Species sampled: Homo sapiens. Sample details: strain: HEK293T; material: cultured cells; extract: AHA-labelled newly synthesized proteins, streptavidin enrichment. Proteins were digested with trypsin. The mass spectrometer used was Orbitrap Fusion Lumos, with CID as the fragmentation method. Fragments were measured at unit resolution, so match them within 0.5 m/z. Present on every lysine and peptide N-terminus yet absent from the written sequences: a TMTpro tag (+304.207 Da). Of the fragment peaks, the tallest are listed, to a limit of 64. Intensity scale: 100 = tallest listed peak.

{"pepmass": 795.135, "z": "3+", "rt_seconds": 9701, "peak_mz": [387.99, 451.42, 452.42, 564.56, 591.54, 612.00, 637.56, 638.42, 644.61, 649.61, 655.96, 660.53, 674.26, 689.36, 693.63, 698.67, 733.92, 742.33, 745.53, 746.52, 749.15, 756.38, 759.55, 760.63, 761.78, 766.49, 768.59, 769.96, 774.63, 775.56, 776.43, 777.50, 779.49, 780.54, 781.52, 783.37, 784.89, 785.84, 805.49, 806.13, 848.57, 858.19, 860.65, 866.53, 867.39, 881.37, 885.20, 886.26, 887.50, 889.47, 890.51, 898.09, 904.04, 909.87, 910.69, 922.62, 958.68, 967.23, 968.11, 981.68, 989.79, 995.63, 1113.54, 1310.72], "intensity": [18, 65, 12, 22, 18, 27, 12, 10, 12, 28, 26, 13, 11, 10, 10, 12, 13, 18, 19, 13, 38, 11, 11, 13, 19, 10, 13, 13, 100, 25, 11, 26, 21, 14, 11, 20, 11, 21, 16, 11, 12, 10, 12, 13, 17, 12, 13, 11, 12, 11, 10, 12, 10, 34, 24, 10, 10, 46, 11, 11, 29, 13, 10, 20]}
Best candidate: VVELSYWEWLPLLK
How sure: almost certain
Modified residues: only the fixed ones; Formula: C105[13C]14H181N19[15N]4O27; Theoretical neutral mass: 2382.3848 Da; Matched intensity: 39%; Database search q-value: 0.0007; Source protein: FAST kinase domain-containing protein 5, mitochondrial (FASTKD5, Q7L8L6); Location: 732-745; Protein's organism: Homo sapiens; Neutral mass: 2382.383 Da; Order not shown by the fragments: V1-L4, S5-Y6, P11-L12
Annotation:
387.99 → y4^2
451.42 → y1
452.42 → y1 M+1
564.56 → y2
591.54 → b7^2
655.96 → b8^2
660.53 → y3-NH3
745.53 → b4
749.15 → b9^2
774.63 → y4
775.56 → y4 M+1
805.49 → b10^2
967.23 → b13^2
995.63 → b6
1310.72 → b8